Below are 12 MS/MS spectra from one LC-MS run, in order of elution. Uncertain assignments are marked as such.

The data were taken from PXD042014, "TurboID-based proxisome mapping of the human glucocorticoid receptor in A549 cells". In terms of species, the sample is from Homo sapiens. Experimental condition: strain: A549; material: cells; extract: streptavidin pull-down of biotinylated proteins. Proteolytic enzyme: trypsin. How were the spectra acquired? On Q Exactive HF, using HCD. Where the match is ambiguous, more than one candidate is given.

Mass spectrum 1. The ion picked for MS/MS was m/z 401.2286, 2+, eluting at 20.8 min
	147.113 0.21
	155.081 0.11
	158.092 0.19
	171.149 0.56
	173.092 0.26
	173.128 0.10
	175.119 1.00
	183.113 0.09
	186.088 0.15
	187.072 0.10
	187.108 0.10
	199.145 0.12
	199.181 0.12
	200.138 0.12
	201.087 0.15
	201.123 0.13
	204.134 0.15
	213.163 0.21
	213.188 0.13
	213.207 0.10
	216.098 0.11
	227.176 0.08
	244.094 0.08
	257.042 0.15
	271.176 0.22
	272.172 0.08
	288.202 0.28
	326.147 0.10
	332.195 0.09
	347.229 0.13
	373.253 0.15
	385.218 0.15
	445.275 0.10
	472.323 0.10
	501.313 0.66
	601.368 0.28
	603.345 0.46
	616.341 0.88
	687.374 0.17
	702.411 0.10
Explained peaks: y1-NH3 = 158.09, a2 = 173.09, y1 = 175.12, b2 = 201.09, y3 = 373.25, y4 = 472.32, y5 = 601.37
Leading candidate: AEEVVVR
Match confidence: 0.70

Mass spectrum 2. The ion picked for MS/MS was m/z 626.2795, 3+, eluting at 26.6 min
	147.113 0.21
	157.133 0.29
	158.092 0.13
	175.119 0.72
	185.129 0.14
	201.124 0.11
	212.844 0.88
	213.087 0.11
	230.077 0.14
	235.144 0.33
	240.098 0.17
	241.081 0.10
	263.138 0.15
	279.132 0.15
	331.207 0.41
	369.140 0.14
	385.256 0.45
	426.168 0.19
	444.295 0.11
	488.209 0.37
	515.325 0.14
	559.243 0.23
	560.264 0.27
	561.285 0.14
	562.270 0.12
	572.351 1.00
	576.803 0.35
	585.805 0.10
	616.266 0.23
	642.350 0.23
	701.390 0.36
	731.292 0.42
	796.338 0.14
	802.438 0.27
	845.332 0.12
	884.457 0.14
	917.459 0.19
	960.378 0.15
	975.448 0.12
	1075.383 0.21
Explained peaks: internal-AI-CO = 157.13, y1-NH3 = 158.09, y1 = 175.12, internal-AI = 185.13, internal-DN = 230.08, y3 = 331.21, y4 = 444.30, b4 = 488.21, y5 = 515.33, b5 = 559.24, y6 = 572.35, b6 = 616.27, y7 = 701.39, b7 = 731.29, y8 = 802.44, b8 = 845.33, y9 = 917.46, b9 = 960.38, b10 = 1075.38
Leading candidate: SREDAGDNDDTEGAIGVR
Match confidence: 0.99
Calculated monoisotopic mass: 1875.8195 Da
Matched intensity: 55%
Bond coverage: 13 of 17
Protein's organism: Homo sapiens
Residues the ladder does not order: S1-D4, G16-V17

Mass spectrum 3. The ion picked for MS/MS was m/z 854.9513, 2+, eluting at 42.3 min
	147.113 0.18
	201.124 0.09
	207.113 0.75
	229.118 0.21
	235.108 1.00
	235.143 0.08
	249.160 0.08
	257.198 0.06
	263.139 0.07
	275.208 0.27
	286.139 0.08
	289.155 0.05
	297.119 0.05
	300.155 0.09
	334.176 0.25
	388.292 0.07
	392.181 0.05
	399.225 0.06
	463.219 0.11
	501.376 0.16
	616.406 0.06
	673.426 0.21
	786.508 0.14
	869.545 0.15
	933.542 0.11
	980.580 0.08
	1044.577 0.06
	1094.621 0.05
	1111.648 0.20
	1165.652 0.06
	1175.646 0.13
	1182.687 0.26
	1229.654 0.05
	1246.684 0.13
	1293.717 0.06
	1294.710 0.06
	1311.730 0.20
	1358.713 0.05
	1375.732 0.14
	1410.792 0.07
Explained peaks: no assignments
Leading candidate: not identified

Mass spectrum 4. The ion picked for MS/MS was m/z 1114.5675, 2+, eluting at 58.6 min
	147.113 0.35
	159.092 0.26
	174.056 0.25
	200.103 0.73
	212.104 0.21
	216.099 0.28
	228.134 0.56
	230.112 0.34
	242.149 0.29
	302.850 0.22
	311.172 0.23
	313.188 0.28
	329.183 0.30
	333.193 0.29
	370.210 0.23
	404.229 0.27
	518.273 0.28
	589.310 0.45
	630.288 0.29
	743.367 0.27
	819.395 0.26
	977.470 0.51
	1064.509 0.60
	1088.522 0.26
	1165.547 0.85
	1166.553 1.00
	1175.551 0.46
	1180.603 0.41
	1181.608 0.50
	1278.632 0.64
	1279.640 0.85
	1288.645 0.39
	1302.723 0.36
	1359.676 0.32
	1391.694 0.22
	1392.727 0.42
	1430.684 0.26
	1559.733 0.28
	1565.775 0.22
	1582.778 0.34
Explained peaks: no assignments
Leading candidate: no reliable match

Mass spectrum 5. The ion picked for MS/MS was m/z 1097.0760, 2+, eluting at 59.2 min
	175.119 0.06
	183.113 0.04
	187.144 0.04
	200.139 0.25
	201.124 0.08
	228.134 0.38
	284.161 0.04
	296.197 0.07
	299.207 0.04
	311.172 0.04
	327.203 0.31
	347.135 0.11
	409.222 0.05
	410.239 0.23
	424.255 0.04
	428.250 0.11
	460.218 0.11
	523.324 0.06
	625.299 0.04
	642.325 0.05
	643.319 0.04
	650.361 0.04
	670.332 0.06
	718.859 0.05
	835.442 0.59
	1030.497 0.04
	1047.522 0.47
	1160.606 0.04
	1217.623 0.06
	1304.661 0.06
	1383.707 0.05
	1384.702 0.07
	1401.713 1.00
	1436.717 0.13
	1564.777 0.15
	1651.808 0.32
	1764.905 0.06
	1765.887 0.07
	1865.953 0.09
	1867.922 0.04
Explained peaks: no assignments
Leading candidate: unassigned

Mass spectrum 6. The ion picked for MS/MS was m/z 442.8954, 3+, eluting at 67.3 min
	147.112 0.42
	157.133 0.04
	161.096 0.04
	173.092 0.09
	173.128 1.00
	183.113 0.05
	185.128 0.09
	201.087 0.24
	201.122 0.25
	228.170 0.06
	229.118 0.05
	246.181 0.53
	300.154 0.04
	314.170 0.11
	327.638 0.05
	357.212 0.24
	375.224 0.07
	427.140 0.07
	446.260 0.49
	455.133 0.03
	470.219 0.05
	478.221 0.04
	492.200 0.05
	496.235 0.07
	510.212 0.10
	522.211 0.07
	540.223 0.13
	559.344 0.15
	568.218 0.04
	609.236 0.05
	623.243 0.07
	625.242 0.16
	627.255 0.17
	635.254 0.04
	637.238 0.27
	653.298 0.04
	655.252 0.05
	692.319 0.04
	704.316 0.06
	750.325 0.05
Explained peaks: no assignments
Leading candidate: none found

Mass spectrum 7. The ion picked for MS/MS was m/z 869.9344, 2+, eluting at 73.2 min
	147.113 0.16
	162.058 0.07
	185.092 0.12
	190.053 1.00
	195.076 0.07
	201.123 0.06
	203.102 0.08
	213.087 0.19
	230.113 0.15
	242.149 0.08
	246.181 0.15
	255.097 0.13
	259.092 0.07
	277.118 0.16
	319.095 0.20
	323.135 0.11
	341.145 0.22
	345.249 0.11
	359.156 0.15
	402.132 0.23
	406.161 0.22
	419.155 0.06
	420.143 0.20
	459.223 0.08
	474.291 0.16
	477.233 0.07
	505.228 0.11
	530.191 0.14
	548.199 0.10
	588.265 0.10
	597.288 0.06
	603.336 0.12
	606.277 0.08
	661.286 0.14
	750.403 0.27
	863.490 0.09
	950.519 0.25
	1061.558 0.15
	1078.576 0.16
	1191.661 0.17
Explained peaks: y1 = 147.11, a1 = 162.06, b1 = 190.05, internal-SI = 201.12, internal-TQ = 230.11, internal-QL = 242.15, y2 = 246.18, b2-CH4SO = 255.10, internal-EE = 259.09, internal-FE = 277.12, b2 = 319.10, internal-ETQ-H2O = 341.15, y3 = 345.25, internal-ETQ = 359.16, b3-H2O = 402.13, internal-FEE = 406.16, b3 = 420.14, y4 = 474.29, internal-SIFE = 477.23, internal-FEEV = 505.23, b4-H2O = 530.19, b4 = 548.20, b5-CH4SO = 597.29, y5 = 603.34, b5 = 661.29, y6 = 750.40, y7 = 863.49, y8 = 950.52, y9-NH3 = 1061.56, y9 = 1078.58, y10 = 1191.66
Leading candidate: (+42.01)-M(+15.99)ETQLQSIFEEVVK
Match confidence: 0.99
Calculated monoisotopic mass: 1737.8495 Da
Matched intensity: 86%
Bond coverage: 13 of 13
Protein's organism: Homo sapiens
Residues the ladder does not order: none

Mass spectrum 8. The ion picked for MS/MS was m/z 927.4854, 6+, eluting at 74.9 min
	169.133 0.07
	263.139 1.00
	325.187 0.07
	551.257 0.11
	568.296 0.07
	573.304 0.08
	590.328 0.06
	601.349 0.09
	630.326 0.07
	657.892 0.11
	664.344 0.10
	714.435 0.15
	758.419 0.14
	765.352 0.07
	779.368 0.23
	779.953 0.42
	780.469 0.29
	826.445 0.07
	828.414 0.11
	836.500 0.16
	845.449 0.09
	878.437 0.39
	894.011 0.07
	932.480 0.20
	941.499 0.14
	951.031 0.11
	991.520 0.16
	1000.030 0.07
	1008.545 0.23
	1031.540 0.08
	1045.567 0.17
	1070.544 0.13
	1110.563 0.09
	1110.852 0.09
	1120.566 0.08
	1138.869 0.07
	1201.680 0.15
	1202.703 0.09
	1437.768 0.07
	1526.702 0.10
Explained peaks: no assignments
Leading candidate: unidentified

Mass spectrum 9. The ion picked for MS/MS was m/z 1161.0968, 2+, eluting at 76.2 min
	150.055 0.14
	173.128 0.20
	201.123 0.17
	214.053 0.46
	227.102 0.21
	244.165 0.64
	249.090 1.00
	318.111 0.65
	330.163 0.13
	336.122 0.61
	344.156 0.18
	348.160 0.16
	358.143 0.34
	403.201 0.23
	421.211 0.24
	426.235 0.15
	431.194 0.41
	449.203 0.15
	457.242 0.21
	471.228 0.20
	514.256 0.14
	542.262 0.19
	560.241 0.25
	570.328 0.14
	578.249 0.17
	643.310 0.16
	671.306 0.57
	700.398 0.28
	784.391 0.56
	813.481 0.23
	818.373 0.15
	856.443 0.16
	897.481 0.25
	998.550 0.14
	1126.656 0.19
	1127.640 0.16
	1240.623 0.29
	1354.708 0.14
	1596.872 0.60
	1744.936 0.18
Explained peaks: internal-SI-CO = 173.13, internal-SI = 201.12, internal-PE = 227.10, y2 = 244.17, b2 = 249.09, b3-H2O = 318.11, internal-SIE = 330.16, b3 = 336.12, internal-TNQ = 344.16, internal-M(+15.99)SI = 348.16, internal-PEM = 358.14, a4 = 421.21, b4-H2O = 431.19, b4 = 449.20, internal-ITNQ = 457.24, internal-PEML = 471.23, internal-PEMLA = 542.26, b5-H2O = 560.24, b5 = 578.25, internal-PEMLAE = 671.31, y6 = 700.40, y7 = 813.48, y14 = 1596.87
Leading candidate: TM(+15.99)SIEFPEMLAEIITNQIPK
Match confidence: 0.90
Calculated monoisotopic mass: 2320.1695 Da
Matched intensity: 68%
Bond coverage: 8 of 19
Protein's organism: Homo sapiens
Residues the ladder does not order: T1-M2, P7-I13, T15-I18, P19-K20

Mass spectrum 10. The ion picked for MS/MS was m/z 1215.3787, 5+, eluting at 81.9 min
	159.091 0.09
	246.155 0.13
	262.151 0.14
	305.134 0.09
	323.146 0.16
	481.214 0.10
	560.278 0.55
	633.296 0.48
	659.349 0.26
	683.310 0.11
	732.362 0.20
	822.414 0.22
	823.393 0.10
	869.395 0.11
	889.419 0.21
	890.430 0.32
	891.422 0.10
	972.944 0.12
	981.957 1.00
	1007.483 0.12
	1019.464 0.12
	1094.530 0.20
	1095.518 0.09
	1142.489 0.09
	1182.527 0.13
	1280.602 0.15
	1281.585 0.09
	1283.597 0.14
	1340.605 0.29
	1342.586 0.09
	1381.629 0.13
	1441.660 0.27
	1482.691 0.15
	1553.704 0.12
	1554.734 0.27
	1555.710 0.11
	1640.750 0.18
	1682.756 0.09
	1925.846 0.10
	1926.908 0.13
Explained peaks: no assignments
Leading candidate: no confident match

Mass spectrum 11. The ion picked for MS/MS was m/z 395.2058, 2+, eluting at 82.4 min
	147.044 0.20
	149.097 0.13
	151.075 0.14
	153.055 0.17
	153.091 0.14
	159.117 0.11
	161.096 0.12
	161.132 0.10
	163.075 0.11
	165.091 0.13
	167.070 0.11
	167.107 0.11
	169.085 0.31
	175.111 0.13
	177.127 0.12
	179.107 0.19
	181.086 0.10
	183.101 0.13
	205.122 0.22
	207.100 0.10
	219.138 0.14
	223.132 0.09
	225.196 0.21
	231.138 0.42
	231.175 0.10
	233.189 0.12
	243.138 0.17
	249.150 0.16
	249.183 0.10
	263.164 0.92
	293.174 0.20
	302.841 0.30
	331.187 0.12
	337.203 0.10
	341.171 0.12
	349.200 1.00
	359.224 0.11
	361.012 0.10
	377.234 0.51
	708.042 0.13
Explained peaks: no assignments
Leading candidate: no confident match

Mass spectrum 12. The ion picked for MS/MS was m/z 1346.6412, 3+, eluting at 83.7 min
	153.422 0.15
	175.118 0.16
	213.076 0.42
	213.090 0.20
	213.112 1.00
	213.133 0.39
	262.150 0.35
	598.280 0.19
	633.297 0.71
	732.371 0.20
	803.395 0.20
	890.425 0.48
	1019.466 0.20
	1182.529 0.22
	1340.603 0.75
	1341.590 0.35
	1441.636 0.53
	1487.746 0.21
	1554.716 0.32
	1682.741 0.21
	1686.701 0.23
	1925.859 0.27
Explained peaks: no assignments
Leading candidate: unidentified